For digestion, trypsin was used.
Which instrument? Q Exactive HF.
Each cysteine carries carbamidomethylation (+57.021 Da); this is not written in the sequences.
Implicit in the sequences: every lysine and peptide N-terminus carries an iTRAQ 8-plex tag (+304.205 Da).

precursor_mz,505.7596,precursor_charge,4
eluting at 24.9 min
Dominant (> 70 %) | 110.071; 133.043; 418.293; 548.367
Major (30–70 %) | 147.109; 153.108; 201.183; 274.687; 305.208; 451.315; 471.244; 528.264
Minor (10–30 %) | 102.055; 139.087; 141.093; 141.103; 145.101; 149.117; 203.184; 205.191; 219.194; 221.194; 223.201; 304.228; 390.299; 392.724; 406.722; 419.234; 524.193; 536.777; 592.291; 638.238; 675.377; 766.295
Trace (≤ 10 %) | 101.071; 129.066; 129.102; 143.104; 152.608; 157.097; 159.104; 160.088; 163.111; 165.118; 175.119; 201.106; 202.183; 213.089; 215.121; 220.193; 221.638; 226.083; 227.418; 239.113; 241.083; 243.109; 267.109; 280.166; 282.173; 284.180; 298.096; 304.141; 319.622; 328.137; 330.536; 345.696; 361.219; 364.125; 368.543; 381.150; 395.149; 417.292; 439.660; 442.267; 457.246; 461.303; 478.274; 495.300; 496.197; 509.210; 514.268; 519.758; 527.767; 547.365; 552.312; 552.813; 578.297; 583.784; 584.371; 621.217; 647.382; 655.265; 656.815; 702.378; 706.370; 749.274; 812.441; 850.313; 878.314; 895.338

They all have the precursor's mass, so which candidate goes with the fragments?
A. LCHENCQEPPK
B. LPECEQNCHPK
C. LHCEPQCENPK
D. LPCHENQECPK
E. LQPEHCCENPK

D, LPCHENQECPK.

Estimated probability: 0.99
Identified fragments:
b1	418.293
C(cam) immonium	133.043
y2	548.367
H immonium	110.071
y1	451.315
y2 2+	274.687
b6 2+	528.264
b5 2+	471.244
E immonium	102.055
b3	675.377
b7 2+	592.291
b4 2+	406.722
a1	390.299
internal PCHE	524.193
internal PCHENQ	766.295
Q immonium	101.071
internal PCH	395.149
b7-NH3 2+	583.784
internal HENQ	509.210
internal HEN	381.150
b8 2+	656.815
b4	812.441
a3	647.382
b6-NH3 2+	519.758